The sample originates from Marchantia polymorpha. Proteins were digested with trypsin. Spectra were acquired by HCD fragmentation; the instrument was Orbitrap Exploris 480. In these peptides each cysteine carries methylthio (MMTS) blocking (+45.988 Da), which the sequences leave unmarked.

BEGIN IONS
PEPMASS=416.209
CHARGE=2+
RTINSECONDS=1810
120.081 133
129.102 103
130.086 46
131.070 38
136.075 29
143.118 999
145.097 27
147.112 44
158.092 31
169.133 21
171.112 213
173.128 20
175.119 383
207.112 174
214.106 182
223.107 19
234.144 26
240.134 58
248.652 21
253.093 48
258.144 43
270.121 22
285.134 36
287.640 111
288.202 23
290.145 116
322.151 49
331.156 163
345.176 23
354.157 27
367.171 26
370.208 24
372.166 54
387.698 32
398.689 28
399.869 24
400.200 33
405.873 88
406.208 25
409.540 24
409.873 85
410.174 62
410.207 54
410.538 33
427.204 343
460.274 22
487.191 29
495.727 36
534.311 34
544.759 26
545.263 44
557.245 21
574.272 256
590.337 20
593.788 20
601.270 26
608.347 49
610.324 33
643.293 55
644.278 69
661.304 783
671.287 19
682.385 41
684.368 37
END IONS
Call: GLSFHDR (near certain)
Chemical formula: C36H54N12O11; Bond coverage: 6 of 6; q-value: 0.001; Precursor neutral mass: 830.403 Da; Residues the ladder does not order: none
Peak annotations: 175.12 [y1] | 290.15 [y2] | 427.20 [y3] | 574.27 [y4] | 287.64 [y4^2] | 661.30 [y5] | 331.16 [y5^2] | 387.70 [y6^2] | 171.11 [b2] | 258.14 [b3] | 158.09 [y1-NH3] | 410.17 [y3-NH3] | 557.25 [y4-NH3] | 643.29 [y5-H2O] | 644.28 [y5-NH3] | 322.15 [y5-H2O^2] | 240.13 [b3-H2O] | 143.12 [a2] | 253.09 [int(HD)] | 285.13 [int(FH)] | 354.16 [int(SFH-H2O)] | 372.17 [int(SFH)] | 487.19 [int(SFHD)] | 120.08 [Imm-F]